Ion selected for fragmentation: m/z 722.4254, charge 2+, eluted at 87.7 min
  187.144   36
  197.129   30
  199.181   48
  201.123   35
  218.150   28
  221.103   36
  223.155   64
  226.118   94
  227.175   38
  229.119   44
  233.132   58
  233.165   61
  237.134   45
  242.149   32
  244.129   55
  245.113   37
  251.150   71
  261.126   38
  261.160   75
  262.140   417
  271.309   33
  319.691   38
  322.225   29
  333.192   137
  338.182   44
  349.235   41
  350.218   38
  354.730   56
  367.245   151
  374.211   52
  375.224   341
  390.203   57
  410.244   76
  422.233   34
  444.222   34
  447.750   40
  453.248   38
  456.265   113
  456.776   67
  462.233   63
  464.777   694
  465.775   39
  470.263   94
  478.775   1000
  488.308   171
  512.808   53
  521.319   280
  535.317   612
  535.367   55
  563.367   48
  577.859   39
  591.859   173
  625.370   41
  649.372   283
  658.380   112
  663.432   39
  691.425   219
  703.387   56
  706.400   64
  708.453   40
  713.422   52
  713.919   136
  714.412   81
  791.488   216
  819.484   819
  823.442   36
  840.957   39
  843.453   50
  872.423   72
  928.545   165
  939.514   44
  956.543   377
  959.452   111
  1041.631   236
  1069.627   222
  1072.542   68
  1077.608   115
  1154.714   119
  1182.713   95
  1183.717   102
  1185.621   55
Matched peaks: 262.140 -> y2 +DK | 375.224 -> y3 +I | 488.308 -> y4 +L | 625.370 -> y5 +H | 1077.608 -> y9 | 367.245 -> b3 +LPR | 563.367 -> b5 +PV | 691.425 -> b6 +Q | 819.484 -> b7 +Q | 410.244 -> b7++ | 956.543 -> b8 +H | 478.775 -> b8++ | 1069.627 -> b9 +L | 535.317 -> b9++ | 1182.713 -> b10 +I | 591.859 -> b10++ | 649.372 -> b11++ +D | 244.129 -> y2-H2O | 245.113 -> y2-NH3 | 349.235 -> b3-H2O | 350.218 -> b3-NH3 | 939.514 -> b8-NH3 | 470.263 -> b8-NH3++ | 663.432 -> a6 | 791.488 -> a7 | 928.545 -> a8 | 1041.631 -> a9 | 1154.714 -> a10 | 713.422 -> parent-H2O++ | 197.129 -> internal PV | 199.181 -> internal LI-CO | 201.123 -> internal ID-CO | 223.155 -> internal HL-CO | 227.175 -> internal LI | 229.119 -> internal ID | 251.150 -> internal HL | 453.248 -> internal PVQQ | 703.387 -> internal PVQQHL | 706.400 -> internal PRPVQQ | 1183.717 -> b10 13C
Assignment: LPRPVQQHLIDK (confident, 99%)
Formula: C65H110N20O17
Calculated monoisotopic mass: 1442.8358 Da
Bonds covered: 8 of 11
Protein match: Pyruvate flavodoxin/ferrodoxin oxidoreductase (nifJ, Q8KC02)
Residues: 530-541
Taxon: Chlorobaculum tepidum
Stretches of unproven order: L1-R3, P4-V5

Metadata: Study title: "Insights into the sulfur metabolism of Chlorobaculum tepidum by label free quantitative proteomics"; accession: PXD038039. Taxonomy: Chlorobaculum tepidum TLS. The sample: material: whole cell lysate; time: 40 hours post incubation. The enzyme used for digestion was trypsin. The fragmentation method was HCD.